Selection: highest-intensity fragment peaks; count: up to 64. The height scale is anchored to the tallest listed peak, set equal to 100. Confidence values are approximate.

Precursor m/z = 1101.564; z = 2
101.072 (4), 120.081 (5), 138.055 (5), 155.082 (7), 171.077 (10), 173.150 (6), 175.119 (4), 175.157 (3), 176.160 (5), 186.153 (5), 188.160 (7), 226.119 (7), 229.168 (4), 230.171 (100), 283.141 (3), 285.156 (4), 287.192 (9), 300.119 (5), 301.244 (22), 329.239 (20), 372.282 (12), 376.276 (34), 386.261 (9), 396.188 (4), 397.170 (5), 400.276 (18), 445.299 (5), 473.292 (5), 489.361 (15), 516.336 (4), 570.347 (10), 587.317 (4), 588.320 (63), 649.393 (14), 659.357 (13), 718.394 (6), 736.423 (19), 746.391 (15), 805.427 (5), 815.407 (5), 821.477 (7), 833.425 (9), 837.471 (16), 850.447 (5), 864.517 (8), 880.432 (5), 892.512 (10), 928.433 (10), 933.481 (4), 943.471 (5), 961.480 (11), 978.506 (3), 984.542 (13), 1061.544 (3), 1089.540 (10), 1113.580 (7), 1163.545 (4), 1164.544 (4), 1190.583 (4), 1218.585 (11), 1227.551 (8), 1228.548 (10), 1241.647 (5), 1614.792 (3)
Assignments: 101.07 (imm. Q), 120.08 (imm. F), 230.17 (intact tag), 301.24 (a1), 329.24 (b1), 376.28 (y1), 386.26 (b2), 445.30 (a3), 473.29 (b3), 489.36 (y2), 588.32 (b4), 649.39 (y3), 659.36 (b5), 718.39 (a6), 736.42 (y4), 746.39 (b6), 805.43 (a7), 815.41 (b7-H2O), 833.43 (b7), 837.47 (y5), 928.43 (y15-H2O^2+), 933.48 (a8), 943.47 (b8-H2O), 961.48 (b8), 984.54 (y6), 1061.54 (a9), 1089.54 (b9), 1113.58 (y7), 1190.58 (a10), 1218.59 (b10), 1241.65 (y8), 1614.79 (y12)
Match: [TMT6plex]-VGSDASSQQEFTSC[Carbamidomethyl]LK[TMT6plex] (secure)
Theoretical neutral mass: 2201.1040 Da
Intensity explained: 70%
Backbone bonds with an ion: 15 of 15
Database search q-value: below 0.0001
Protein: Peroxisomal biogenesis factor 19 (Pex19, Q8VCI5)
Protein positions: 115-130
Protein's organism: Mus musculus
Measured neutral mass: 2201.113 Da
Stretches of unproven order: none

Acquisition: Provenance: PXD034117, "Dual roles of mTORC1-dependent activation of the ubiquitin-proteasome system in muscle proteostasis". Species of origin: Mus musculus. The protease here was trypsin. Instrument used: Q Exactive HF.